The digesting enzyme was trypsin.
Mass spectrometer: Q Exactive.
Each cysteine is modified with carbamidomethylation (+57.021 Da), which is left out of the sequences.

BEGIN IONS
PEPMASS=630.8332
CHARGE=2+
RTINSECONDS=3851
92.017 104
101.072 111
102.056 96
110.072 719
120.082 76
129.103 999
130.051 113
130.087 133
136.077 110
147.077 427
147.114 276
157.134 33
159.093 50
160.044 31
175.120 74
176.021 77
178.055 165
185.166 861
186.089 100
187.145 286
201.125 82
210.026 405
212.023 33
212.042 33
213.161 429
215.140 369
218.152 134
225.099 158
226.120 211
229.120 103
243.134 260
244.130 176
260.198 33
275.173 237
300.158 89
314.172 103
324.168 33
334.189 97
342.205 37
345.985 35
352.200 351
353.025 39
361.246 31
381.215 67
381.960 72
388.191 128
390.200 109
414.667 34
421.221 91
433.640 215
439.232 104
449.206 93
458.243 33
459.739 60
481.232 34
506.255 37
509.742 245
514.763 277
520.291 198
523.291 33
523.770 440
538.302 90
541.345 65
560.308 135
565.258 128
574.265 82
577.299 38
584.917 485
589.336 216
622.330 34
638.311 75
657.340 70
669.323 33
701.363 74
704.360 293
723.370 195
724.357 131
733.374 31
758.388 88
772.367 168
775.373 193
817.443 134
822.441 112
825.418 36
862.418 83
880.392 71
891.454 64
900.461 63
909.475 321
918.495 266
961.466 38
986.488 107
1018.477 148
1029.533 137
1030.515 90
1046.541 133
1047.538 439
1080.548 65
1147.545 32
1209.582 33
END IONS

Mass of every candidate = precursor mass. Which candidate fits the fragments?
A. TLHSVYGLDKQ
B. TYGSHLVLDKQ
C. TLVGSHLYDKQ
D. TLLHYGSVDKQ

Candidate A, TLHSVYGLDKQ.

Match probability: 99%
Interpreted peaks:
101.07 → imm. Q
110.07 → imm. H
130.05 → y1-NH3
136.08 → imm. Y
147.08 → y1
187.15 → a2
215.14 → b2
275.17 → y2
324.17 → int HSV
334.19 → b3-H2O
352.20 → b3
390.20 → y3
421.22 → b4-H2O
439.23 → b4
449.21 → int YGLD
514.76 → y9-H2O^2+
520.29 → b5-H2O
523.77 → y9^2+
538.30 → b5
560.31 → y5
622.33 → precursor-NH3^2+
701.36 → b6
723.37 → y6
758.39 → b7
822.44 → y7
891.45 → y8-H2O
909.48 → y8
1046.54 → y9
Likely co-fragmented peptide: IVETLDGGNTLK (2+, m/z 630.35): y1 147.11, b2 213.16, y2 260.20, b3 342.21, y3 361.25, y6 589.34, y7 704.36, y8 817.44, y9 918.50, y10 1047.54